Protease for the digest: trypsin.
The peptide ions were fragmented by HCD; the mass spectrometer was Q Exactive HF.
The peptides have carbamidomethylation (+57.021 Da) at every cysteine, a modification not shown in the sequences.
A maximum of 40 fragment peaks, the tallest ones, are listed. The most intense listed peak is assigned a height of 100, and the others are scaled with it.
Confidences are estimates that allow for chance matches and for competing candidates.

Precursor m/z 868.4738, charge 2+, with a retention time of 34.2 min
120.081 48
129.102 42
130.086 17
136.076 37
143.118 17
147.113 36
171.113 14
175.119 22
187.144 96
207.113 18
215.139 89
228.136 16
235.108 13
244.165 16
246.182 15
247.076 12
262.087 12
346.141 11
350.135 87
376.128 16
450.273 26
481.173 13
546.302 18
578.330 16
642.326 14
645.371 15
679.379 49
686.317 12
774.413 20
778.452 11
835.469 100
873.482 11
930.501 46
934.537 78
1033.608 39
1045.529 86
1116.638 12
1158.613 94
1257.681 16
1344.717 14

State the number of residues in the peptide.
Its length is 16 residues.

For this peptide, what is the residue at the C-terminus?
Lysine, symbol K.

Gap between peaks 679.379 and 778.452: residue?
The interval measures 99.073 and matches valine (V), residue mass 99.068.

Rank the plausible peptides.
TLINNM(+15.99)VVGVTQGFVK
Confidence in the match: 99%
Not ruled out: none in contention

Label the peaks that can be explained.
Imm-F: 120.081
y1-H2O: 129.102
y1-NH3: 130.086
y1: 147.113
a2: 187.144
b2: 215.139
int. IN: 228.136
y2: 246.182
int. NM(+15.99): 262.087
int. NNM(+15.99): 376.128
y4: 450.273
y5: 578.330
y6: 679.379
b6-NH3: 686.317
y7: 778.452
y8: 835.469
y9: 934.537
y10: 1033.608
y11-CH4SO: 1116.638
b11: 1158.613

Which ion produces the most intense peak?
m/z 835.469 is labelled y8, which refers to the last 8 residues (GVTQGFVK), charge 1+.

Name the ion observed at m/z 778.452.
m/z 778.452 is labelled y7, which refers to the last 7 residues (VTQGFVK), charge 1+.

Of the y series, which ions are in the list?
y1, y2, y4, y5, y6, y7, y8, y9 and y10.